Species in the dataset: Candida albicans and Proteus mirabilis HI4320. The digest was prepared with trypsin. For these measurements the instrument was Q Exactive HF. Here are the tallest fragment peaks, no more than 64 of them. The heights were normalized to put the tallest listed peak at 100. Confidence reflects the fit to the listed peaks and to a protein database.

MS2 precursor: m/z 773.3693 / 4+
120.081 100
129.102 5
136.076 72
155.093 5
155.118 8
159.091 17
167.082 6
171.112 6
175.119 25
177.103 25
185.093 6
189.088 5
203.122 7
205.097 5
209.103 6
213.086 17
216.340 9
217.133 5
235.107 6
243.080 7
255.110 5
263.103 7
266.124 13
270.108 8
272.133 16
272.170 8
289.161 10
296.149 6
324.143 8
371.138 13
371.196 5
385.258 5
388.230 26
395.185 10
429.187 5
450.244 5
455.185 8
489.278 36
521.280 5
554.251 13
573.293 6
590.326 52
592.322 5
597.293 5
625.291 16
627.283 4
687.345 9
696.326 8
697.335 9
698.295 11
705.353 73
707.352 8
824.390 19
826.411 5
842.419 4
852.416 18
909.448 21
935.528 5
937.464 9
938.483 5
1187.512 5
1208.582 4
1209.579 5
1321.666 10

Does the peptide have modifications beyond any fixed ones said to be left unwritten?
No modifications to list.

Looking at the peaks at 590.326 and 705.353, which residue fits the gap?
Difference 115.027, in line with aspartate (D) (residue mass 115.027).

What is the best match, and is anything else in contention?
VMWHAAQIAEAIHQYGPDYGFDTTVNR [confident]

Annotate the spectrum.
m/z 120.081: imm(F)
m/z 705.353: y6
m/z 136.076: imm(Y)
m/z 590.326: y5
m/z 489.278: y4
m/z 388.230: y3
m/z 175.119: y1
m/z 177.103: GF-28 internal
m/z 909.448: y8
m/z 824.390: b7
m/z 852.416: y7
m/z 159.091: imm(W)
m/z 213.086: PD internal
m/z 625.291: b5
m/z 272.133: y2-17
m/z 266.124: HQ internal
m/z 554.251: b4
m/z 289.161: y2
m/z 395.185: WHA internal
m/z 1321.666: b12
m/z 937.464: b8
m/z 687.345: y6-18
m/z 270.108: GPD internal
m/z 696.326: b6
m/z 455.185: MWH internal
m/z 324.143: WH internal
m/z 263.103: FD internal
m/z 203.122: a2
m/z 235.107: FD-28 internal
m/z 185.093: PD-28 internal
m/z 296.149: WH-28 internal
m/z 573.293: y5-17
m/z 209.103: HA internal
m/z 205.097: GF internal
m/z 597.293: a5
m/z 1187.512: y10
m/z 450.244: AIHQ internal
m/z 1209.579: b11 isotope
m/z 429.187: HQY internal
m/z 1208.582: b11

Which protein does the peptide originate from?
Glutathione reductase (gor, B4EZ75, Proteus mirabilis), residues 52 to 78.